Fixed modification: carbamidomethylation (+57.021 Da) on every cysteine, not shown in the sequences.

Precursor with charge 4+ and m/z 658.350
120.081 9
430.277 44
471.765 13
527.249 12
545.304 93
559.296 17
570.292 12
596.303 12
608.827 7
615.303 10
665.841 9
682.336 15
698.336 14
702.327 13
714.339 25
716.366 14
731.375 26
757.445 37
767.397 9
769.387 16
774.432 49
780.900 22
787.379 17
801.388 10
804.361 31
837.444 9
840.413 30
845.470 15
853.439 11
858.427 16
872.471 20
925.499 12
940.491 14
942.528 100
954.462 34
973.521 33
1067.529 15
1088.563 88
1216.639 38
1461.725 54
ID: TAQSGLGTAAVIVMNKDTDVIDAIAR - 0.99
Mods: none
Elemental formula: C111H192N32O39S
Neutral mass: 2629.371 Da
Residues whose order the peaks leave open: T1-G7, V20-I21, A23-R26
Marked peaks: y4+ (430.277) | y5+ +D (545.304) | y7+ +VI (757.445) | y8+ +D (872.471) | y9+ +T (973.521) | y10+ +D (1088.563) | y11+ +K (1216.639) | y11++ (608.827) | y12++ +N (665.841) | y13+ +M (1461.725) | y13++ (731.375) | y14++ +V (780.900) | y15++ +I (837.444) | b7+ (615.303) | b8+ +T (716.366) | b9+ +A (787.379) | b10+ +A (858.427) | b8-H2O+ (698.336) | b9-H2O+ (769.387) | b10-H2O+ (840.413) | b11-NH3+ (940.491)

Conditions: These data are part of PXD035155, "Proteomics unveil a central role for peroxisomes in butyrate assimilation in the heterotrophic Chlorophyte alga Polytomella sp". Taxon: Polytomella sp. SAG 198.80. Sample conditions: strain: SAG 198.80; material: cells; medium: HBP medium with butyrate (1 gC/L); time: exponential growth phase. Protease: trypsin. Note that the instrument was Q Exactive HF.